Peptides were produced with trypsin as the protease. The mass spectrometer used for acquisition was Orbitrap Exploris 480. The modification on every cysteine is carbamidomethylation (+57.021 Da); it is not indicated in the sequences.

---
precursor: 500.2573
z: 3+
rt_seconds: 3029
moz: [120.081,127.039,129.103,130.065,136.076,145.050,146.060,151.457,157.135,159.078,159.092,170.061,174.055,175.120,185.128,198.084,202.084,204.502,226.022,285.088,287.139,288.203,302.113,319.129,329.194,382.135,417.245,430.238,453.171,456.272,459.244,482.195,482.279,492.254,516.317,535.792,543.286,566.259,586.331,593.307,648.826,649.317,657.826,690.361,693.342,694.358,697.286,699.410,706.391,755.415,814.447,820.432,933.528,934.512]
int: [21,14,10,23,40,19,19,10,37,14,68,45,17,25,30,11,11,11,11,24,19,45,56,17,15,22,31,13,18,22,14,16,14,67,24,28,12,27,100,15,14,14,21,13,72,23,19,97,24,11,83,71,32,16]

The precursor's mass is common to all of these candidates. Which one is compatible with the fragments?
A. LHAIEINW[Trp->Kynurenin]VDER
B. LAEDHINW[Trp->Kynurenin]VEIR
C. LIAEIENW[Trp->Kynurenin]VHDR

Choice B, LAEDHINW[Trp->Kynurenin]VEIR.

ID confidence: 90%
Peak assignments: a2 at 157.135; imm(W) at 159.092; y1 at 175.120; b2 at 185.128; y2 at 288.203; EDH internal at 382.135; y3 at 417.245; AEDH internal at 453.171; y4 at 516.317; y8^2+ at 535.792; b5 at 566.259; y9^2+ at 593.307; y10-H2O^2+ at 648.826; y10-NH3^2+ at 649.317; y10^2+ at 657.826; y11^2+ at 693.342; y5 at 706.391; y6 at 820.432; y7 at 933.528